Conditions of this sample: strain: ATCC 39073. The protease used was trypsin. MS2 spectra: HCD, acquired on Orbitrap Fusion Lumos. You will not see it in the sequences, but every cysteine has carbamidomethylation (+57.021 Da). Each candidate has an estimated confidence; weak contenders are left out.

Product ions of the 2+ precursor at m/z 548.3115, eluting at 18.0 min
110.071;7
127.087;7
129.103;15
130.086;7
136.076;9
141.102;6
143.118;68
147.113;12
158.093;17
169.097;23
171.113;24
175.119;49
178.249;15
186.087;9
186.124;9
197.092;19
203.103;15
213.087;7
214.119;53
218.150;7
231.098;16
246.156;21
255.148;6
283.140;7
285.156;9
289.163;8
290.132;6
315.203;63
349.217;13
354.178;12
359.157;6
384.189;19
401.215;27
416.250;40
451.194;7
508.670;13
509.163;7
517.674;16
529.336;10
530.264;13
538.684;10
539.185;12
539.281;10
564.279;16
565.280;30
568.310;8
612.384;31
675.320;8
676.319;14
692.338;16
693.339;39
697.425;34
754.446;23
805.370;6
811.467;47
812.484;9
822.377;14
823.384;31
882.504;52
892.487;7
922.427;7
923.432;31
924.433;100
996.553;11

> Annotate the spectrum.
- y1+, 147.113
- y2+, 218.150
- y3+, 315.203
- y4+, 416.250
- y5+, 529.336
- y7+, 697.425
- y7++, 349.217
- y8+, 754.446
- y9+, 811.467
- y10+, 882.504
- y11+, 996.553
- b2+, 214.119
- b3+, 285.156
- y1-H2O+, 129.103
- y1-NH3+, 130.086
- b2-NH3+, 197.092
- a2+, 186.124
- int(AGG), 186.087
- int(AGGP), 283.140

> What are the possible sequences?
VNAGGPAITPAK (confident, 99%)
Probable co-eluting peptide: AVTEQYPER [z=2] - b2+ 171.113, y1+ 175.119, y3+ 401.215, y4+ 564.279, y5+ 692.338, y7+ 922.427